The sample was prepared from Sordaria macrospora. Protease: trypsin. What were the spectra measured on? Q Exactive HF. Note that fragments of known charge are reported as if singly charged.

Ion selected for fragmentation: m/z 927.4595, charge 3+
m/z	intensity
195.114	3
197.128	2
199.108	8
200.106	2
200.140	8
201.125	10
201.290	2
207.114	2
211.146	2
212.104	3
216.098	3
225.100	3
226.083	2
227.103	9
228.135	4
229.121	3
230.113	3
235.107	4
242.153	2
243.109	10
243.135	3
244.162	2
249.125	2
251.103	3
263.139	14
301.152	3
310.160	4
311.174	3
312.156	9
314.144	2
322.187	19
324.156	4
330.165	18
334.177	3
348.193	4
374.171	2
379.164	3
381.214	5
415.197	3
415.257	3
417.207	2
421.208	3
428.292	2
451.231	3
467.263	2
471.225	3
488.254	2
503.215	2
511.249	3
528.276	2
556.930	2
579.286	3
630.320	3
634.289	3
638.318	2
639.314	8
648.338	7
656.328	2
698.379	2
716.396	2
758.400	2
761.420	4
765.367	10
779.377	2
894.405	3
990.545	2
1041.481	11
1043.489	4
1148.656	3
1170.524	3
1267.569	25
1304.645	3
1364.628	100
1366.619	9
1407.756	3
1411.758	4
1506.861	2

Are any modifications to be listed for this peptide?
The answer is no.

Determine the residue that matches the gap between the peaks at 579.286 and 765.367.
The gap is 186.081, which matches tryptophan (W), residue mass 186.079.

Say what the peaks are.
322.187 is y2+ +FR, 451.231 is y3+ +E, 579.286 is y4+ +Q, 765.367 is y5+ +W, 894.405 is y6+ +E, 1041.481 is y7+ +F, 1170.524 is y8+ +E, 1267.569 is y9+ +P, 634.289 is y9++, 1364.628 is y10+ +P, 334.177 is b3+ +GLY, 421.208 is b4+ +S, 648.338 is b6+ +QV, 761.420 is b7+ +L, 630.320 is b6-H2O+, 195.114 is internal-PP, 199.108 is internal-PE-CO, 200.140 is internal-QV-CO, 211.146 is internal-IP, 212.104 is internal-QT-H2O, 216.098 is internal-SQ, 227.103 is internal-PE, 228.135 is internal-QV, 230.113 is internal-QT, 243.109 is internal-QN, 251.103 is internal-YS, 301.152 is internal-QTA, 314.144 is internal-AQN, 324.156 is internal-PPE, 374.171 is internal-PEF, 379.164 is internal-YSQ, 415.197 is internal-TAQN, 471.225 is internal-PPEF, 503.215 is internal-PEFE

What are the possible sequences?
- GLYSQVLQTAQNIPPEFEWQEFR 0.99

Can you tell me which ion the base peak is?
m/z 1364.628 is due to y10+, that is, the last 10 residues (PPEFEWQEFR), charge 1+.

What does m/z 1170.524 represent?
Peak at m/z 1170.524, assigned y8+: the last 8 residues (EFEWQEFR), charge 1+.

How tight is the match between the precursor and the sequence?
Calculated m/z: 927.4608; error: -1.4 ppm.

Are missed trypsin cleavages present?
There are none.